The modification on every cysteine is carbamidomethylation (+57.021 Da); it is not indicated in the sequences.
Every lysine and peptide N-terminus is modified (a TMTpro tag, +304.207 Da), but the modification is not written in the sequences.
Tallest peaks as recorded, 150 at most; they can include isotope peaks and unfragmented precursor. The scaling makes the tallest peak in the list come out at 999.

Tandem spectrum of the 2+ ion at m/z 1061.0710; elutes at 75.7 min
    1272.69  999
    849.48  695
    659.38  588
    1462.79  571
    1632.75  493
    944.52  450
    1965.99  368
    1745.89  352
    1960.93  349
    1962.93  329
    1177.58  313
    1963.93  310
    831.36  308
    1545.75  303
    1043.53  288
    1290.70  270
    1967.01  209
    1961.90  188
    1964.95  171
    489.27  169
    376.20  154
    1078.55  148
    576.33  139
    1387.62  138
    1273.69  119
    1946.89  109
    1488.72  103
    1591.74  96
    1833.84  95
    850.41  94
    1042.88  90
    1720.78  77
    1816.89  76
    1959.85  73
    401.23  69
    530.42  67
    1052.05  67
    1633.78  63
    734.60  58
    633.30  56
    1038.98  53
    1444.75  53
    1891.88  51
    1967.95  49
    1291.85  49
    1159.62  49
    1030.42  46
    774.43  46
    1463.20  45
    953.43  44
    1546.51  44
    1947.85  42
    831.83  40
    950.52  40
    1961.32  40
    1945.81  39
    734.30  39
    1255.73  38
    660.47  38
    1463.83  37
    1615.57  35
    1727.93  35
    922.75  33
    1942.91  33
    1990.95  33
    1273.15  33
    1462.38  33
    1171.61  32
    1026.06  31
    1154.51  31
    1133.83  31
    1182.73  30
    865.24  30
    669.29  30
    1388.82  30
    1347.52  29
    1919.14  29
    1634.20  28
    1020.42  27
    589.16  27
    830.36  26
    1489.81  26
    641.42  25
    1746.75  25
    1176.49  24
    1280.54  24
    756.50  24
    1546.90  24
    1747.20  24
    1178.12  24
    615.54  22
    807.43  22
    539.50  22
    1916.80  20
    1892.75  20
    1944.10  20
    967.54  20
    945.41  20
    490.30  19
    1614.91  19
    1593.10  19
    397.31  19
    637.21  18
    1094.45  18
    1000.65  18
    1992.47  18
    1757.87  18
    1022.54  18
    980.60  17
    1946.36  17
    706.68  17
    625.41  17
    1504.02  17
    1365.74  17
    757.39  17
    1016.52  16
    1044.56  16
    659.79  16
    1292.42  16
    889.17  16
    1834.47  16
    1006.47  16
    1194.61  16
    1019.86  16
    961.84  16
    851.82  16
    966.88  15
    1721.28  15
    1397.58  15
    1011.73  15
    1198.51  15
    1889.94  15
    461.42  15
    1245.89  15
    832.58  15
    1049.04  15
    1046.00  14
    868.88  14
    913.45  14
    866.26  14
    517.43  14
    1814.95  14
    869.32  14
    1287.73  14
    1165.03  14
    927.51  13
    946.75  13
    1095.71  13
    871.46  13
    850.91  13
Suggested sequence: ALSGTDTQVLGDEEILR 99%
Modifications: only the fixed ones; Monoisotopic mass: 2120.1286 Da; Error: -0.5 ppm; Intensity explained: 64%; Bond coverage: 16 of 16; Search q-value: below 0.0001; Species: Streptomyces formicae; Precursor neutral mass: 2120.127 Da
Fragment annotation: 376.20 = b1; 401.23 = y3; 489.27 = b2; 490.30 = b2 iso1; 530.42 = y4; 576.33 = b3; 633.30 = b4; 641.42 = y5-H2O; 659.38 = y5; 734.30 = b5; 774.43 = y6; 831.36 = y7; 849.48 = b6; 850.41 = b6 iso1; 944.52 = y8; 945.41 = y8 iso1; 950.52 = b7; 1043.53 = y9; 1044.56 = y9 iso1; 1052.05 = precursor-H2O++; 1078.55 = b8; 1154.51 = y10-NH3; 1159.62 = b9-H2O; 1171.61 = y10; 1177.58 = b9; 1272.69 = y11; 1290.70 = b10; 1291.85 = b10 iso1; 1387.62 = y12; 1444.75 = b12-H2O; 1462.79 = b12; 1488.72 = y13; 1489.81 = y13 iso1; 1545.75 = y14; 1591.74 = b13; 1632.75 = y15; 1633.78 = y15 iso1; 1720.78 = b14; 1727.93 = y16-H2O; 1745.89 = y16; 1746.75 = y16 iso1; 1816.89 = b15-NH3; 1833.84 = b15; 1946.89 = b16; 1947.85 = b16 iso1

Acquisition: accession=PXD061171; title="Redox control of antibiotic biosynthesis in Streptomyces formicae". Taxon: Streptomyces formicae. The sample: material: whole-cell biomass; medium: SFM agar; time: 5 days growth. Digestion was done with trypsin. Spectra were recorded on Orbitrap Eclipse using CID fragmentation. Low-resolution MS/MS; allow 0.5 m/z on fragment masses.